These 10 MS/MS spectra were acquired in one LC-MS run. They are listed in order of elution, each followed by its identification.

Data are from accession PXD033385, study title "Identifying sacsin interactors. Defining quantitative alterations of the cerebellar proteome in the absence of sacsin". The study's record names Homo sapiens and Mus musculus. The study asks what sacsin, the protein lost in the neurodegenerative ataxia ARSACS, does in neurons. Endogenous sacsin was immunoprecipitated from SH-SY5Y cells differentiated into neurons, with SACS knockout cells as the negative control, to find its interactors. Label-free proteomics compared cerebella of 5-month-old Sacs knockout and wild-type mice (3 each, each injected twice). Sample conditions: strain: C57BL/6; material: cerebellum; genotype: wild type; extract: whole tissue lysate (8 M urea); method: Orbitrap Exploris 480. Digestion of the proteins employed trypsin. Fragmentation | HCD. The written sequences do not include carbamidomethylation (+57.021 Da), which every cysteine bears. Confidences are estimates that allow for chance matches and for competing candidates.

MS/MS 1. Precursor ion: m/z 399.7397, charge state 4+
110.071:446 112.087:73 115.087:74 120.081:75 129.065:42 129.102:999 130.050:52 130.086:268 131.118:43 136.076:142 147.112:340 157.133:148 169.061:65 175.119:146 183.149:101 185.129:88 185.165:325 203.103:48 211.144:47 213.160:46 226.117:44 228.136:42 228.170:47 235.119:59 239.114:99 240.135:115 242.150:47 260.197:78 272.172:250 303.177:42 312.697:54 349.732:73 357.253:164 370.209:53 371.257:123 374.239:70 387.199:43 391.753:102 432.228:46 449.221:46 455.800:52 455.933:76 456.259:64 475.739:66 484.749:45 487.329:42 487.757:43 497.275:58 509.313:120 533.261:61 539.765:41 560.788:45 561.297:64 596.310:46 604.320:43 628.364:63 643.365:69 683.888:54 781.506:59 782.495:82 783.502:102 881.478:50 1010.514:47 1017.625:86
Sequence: VIQTHPHANKLPLK
Confidence: 0.99
Modifications: none; Molecular formula: C73H122N22O18; Explained intensity: 47%; Cleavages seen: 7 of 13
Assignments:
m/z 110.071: imm(H)
m/z 129.102: y1-H2O+
m/z 130.086: y1-NH3+
m/z 147.112: y1+
m/z 185.165: a2+
m/z 213.160: b2+
m/z 260.197: y2+
m/z 357.253: y3+
m/z 509.313: y9++
m/z 628.364: y11++
m/z 683.888: y12-NH3++
m/z 783.502: y7+
m/z 1017.625: y9+

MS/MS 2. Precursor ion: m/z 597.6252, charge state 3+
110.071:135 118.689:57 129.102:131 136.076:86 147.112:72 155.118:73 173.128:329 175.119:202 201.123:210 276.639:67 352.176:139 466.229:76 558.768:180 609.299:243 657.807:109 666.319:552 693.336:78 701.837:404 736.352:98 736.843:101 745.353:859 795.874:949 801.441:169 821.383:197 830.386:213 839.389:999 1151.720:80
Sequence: LSTSANTGQIDDRQER
Confidence: 0.99
Modifications: none; Molecular formula: C70H119N25O30; Explained intensity: 83%; Cleavages seen: 10 of 15; Source protein: Solute carrier family 41 member 3 (Slc41a3, Q921R8)
Assignments:
m/z 173.128: a2+
m/z 175.119: y1+
m/z 201.123: b2+
m/z 352.176: y5++
m/z 466.229: y7++
m/z 558.768: y9++
m/z 609.299: y10++
m/z 657.807: y11-NH3++
m/z 666.319: y11++
m/z 701.837: y12++
m/z 736.352: y13-H2O++
m/z 736.843: y13-NH3++
m/z 745.353: y13++
m/z 795.874: y14++
m/z 830.386: y15-H2O++
m/z 839.389: y15++

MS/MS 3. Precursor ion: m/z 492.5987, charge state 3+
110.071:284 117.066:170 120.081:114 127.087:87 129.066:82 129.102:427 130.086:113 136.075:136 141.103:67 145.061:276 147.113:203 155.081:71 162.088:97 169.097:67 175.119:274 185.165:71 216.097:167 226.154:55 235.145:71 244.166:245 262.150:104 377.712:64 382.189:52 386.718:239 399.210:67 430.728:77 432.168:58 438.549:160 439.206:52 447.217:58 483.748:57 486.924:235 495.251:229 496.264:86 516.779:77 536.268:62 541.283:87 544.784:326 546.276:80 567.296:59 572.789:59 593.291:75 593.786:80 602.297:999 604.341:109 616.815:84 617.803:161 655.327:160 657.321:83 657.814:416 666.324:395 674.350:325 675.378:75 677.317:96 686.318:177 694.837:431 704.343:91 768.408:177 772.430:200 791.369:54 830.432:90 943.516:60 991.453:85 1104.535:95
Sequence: KLNEYRLDEAPK
Confidence: 0.99
Modifications: none; Molecular formula: C65H106N18O21; Explained intensity: 24%; Cleavages seen: 6 of 11
Assignments:
m/z 129.102: y1-H2O+
m/z 130.086: y1-NH3+
m/z 136.075: imm(Y)
m/z 147.113: y1+
m/z 226.154: y2-H2O+
m/z 244.166: y2+
m/z 486.924: precursor-NH3+++
m/z 496.264: y8++
m/z 516.779: b8++
m/z 572.789: b9-NH3++
m/z 616.815: b10++
m/z 617.803: y10++
m/z 655.327: y6-NH3+
m/z 674.350: y11++

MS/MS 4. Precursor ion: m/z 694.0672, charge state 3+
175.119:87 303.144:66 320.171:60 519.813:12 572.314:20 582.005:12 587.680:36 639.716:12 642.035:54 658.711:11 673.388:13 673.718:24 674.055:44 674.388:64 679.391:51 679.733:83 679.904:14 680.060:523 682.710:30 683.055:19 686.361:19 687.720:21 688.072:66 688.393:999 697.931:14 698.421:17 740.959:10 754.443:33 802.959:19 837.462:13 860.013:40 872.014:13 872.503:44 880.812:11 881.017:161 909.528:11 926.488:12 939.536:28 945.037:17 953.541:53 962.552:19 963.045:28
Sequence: YRPRAPIIAVTRNPQTAR
Confidence: 0.90
Modifications: none; Molecular formula: C91H154N32O24; Explained intensity: 56%; Cleavages seen: 7 of 17
Assignments:
m/z 175.119: y1+
m/z 303.144: b2-NH3+
m/z 320.171: b2+
m/z 519.813: b9++
m/z 572.314: y5+
m/z 587.680: y16+++
m/z 639.716: y17+++
m/z 686.361: y6+
m/z 688.393: precursor-NH3+++
m/z 754.443: y14++
m/z 872.014: y16-H2O++
m/z 872.503: y16-NH3++
m/z 881.017: y16++
m/z 953.541: b17++

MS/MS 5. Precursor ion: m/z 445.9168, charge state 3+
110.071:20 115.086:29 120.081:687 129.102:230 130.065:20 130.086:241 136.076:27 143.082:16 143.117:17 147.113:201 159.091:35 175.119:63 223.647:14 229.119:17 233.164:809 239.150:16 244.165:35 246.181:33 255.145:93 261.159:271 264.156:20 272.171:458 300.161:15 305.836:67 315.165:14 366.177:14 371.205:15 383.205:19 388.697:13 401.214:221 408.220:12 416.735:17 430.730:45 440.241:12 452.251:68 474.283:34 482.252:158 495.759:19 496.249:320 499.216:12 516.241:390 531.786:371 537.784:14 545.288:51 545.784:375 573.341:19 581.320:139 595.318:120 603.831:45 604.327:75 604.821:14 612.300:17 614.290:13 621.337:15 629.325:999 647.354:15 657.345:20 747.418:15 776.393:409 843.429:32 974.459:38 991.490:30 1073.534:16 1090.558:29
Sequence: VRDRFWMVVK
Confidence: 0.99
Modifications: none; Molecular formula: C62H98N18O13S; Explained intensity: 38%; Cleavages seen: 6 of 9; Source protein: Mitochondrial amidoxime reducing component 2 (Mtarc2, Q922Q1)
Assignments:
m/z 120.081: b2-NH3++
m/z 129.102: y1-H2O+
m/z 130.086: y1-NH3+
m/z 147.113: y1+
m/z 159.091: imm(W)
m/z 239.150: b2-NH3+
m/z 246.181: y2+
m/z 264.156: b4++
m/z 371.205: b3+
m/z 430.730: b6++
m/z 440.241: precursor-NH3+++
m/z 496.249: b7++
m/z 531.786: y8-H2O++
m/z 545.784: b8++
m/z 595.318: b9++
m/z 657.345: b5-NH3+
m/z 843.429: b6-NH3+
m/z 974.459: b7-NH3+
m/z 991.490: b7+
m/z 1073.534: b8-NH3+
m/z 1090.558: b8+

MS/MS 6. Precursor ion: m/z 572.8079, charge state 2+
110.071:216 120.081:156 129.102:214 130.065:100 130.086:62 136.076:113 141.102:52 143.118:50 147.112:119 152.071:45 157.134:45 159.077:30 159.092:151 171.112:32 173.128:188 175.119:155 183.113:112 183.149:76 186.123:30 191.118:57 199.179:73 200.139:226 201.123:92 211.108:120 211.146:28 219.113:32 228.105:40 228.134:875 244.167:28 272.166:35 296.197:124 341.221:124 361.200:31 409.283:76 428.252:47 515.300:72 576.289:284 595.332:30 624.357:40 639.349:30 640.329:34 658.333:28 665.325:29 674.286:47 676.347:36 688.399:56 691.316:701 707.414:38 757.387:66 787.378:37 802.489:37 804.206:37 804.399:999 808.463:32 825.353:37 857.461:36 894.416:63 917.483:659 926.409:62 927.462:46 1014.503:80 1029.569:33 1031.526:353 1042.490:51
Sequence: INIIDNTWR
Confidence: 0.99
Modifications: none; Molecular formula: C51H81N15O15; Explained intensity: 60%; Cleavages seen: 7 of 8; Source protein: Metaxin (Mtx3, D3YTP3)
Assignments:
m/z 159.092: imm(W)
m/z 175.119: y1+
m/z 200.139: a2+
m/z 211.108: b2-NH3+
m/z 228.134: b2+
m/z 341.221: b3+
m/z 361.200: y2+
m/z 576.289: y4+
m/z 674.286: y5-NH3+
m/z 691.316: y5+
m/z 787.378: y6-NH3+
m/z 804.399: y6+
m/z 917.483: y7+
m/z 1014.503: y8-NH3+
m/z 1031.526: y8+

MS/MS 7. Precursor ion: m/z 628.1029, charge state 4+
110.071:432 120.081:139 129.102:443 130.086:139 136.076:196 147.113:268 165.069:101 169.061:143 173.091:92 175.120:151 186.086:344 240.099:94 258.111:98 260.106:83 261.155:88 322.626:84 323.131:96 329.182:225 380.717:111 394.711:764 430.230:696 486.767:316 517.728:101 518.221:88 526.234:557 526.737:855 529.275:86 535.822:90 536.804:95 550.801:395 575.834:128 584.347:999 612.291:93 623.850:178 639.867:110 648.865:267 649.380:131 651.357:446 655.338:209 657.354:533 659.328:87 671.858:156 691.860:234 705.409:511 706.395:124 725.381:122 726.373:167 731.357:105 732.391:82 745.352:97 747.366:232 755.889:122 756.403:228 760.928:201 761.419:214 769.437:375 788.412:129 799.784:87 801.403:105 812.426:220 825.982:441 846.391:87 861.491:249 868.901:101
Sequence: (+42.01)-AGARPGVHALQLEPPTVVETLRR
Confidence: 0.90
Modifications: acetylation on the N-terminus; Molecular formula: C110H185N35O32; Explained intensity: 49%; Cleavages seen: 9 of 22; Source protein: 1-phosphatidylinositol 4,5-bisphosphate phosphodiesterase beta-3 (Plcb3, P51432)
Assignments:
m/z 110.071: imm(H)
m/z 175.120: y1+
m/z 329.182: y5-NH3++
m/z 394.711: b8++
m/z 430.230: b9++
m/z 486.767: b10++
m/z 535.822: y9++
m/z 550.801: b11++
m/z 575.834: y10-NH3++
m/z 584.347: y10++
m/z 623.850: precursor-NH3++++
m/z 639.867: y11-H2O++
m/z 648.865: y11++
m/z 651.357: b7+
m/z 671.858: b13++
m/z 705.409: y12++
m/z 760.928: y13-NH3++
m/z 769.437: y13++
m/z 788.412: b8+
m/z 825.982: y14++
m/z 861.491: y15++

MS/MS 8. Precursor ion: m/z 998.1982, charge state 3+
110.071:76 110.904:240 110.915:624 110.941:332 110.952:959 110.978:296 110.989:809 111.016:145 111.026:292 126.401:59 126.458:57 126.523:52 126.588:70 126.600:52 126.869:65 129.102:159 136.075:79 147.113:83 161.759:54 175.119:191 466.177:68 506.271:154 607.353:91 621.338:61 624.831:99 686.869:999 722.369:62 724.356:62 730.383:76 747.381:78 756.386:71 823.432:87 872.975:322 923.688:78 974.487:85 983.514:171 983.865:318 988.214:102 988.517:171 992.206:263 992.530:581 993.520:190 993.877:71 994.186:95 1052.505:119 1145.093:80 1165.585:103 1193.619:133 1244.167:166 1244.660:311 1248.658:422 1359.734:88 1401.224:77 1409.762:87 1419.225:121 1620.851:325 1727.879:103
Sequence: VSYRPTQVGRLDSSVVPNTVTEFAITR
Confidence: 0.90
Modifications: none; Molecular formula: C131H214N38O42; Explained intensity: 42%; Cleavages seen: 9 of 26; Source protein: Tenascin-R (Tnr, Q8BYI9)
Assignments:
m/z 136.075: imm(Y)
m/z 175.119: y1+
m/z 506.271: b4+
m/z 607.353: y5+
m/z 624.831: y11++
m/z 686.869: b12++
m/z 730.383: b13++
m/z 823.432: b15++
m/z 872.975: b16++
m/z 988.517: b9+
m/z 992.206: precursor-H2O+++
m/z 992.530: precursor-NH3+++
m/z 1145.093: y21++
m/z 1193.619: b22++
m/z 1244.167: y23++
m/z 1244.660: y23++ isotope
m/z 1248.658: y11+
m/z 1401.224: b26-NH3++
m/z 1620.851: y15+
m/z 1727.879: b16-NH3+

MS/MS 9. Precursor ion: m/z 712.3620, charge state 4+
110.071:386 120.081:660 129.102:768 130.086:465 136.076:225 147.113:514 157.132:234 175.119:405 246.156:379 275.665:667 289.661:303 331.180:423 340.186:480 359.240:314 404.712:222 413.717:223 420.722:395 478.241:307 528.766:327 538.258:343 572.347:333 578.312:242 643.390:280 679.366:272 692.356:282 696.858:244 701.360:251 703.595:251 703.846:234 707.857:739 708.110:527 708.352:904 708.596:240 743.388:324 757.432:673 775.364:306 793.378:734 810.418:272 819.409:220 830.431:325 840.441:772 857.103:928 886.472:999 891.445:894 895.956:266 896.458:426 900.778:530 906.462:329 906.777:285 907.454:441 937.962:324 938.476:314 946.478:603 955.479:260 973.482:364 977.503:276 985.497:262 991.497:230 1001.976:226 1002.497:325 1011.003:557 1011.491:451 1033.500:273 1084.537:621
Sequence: HRGNITFETMMEILRDRPSGINMK
Confidence: 0.90
Modifications: none; Molecular formula: C120H200N38O36S3; Explained intensity: 46%; Cleavages seen: 8 of 23; Source protein: Secernin-3 (Scrn3, Q3TMH2)
Assignments:
m/z 110.071: imm(H)
m/z 120.081: imm(F)
m/z 129.102: y1-H2O+
m/z 130.086: y1-NH3+
m/z 147.113: y1+
m/z 289.661: b5++
m/z 331.180: b6-H2O++
m/z 340.186: b6++
m/z 404.712: b7-H2O++
m/z 413.717: b7++
m/z 478.241: b8++
m/z 528.766: b9++
m/z 578.312: b5+
m/z 679.366: b6+
m/z 707.857: precursor-H2O++++
m/z 708.110: precursor-NH3++++
m/z 830.431: y14++
m/z 857.103: b22+++
m/z 895.956: y15++
m/z 896.458: y15++ isotope
m/z 900.778: b23+++
m/z 906.462: b15-H2O++
m/z 937.962: y16-NH3++
m/z 946.478: y16++
m/z 955.479: b8+
m/z 1002.497: y17-NH3++
m/z 1011.003: y17++
m/z 1084.537: y18++

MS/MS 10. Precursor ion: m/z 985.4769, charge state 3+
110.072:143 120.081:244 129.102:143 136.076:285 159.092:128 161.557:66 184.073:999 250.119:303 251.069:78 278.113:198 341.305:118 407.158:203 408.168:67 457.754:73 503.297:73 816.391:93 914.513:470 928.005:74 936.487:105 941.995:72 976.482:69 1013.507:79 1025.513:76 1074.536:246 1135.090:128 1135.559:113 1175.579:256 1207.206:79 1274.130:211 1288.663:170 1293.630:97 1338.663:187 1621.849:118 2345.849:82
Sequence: NYEFMWNPHLGYILTCPSNLGTGLR selected as M+1
Confidence: 0.90
Modifications: only the fixed ones; Molecular formula: C134H197N35O37S2; Explained intensity: 61%; Cleavages seen: 10 of 24
Assignments:
m/z 110.072: imm(H)
m/z 120.081: imm(F)
m/z 136.076: imm(Y)
m/z 159.092: imm(W)
m/z 250.119: a2+
m/z 278.113: b2+
m/z 407.158: b3+
m/z 457.754: y9++
m/z 503.297: y5+
m/z 914.513: y9+
m/z 936.487: y17++
m/z 1074.536: y10+
m/z 1135.090: y20++
m/z 1175.579: y11+
m/z 1274.130: y22++
m/z 1288.663: y12+
m/z 1338.663: y23++
m/z 1621.849: y15+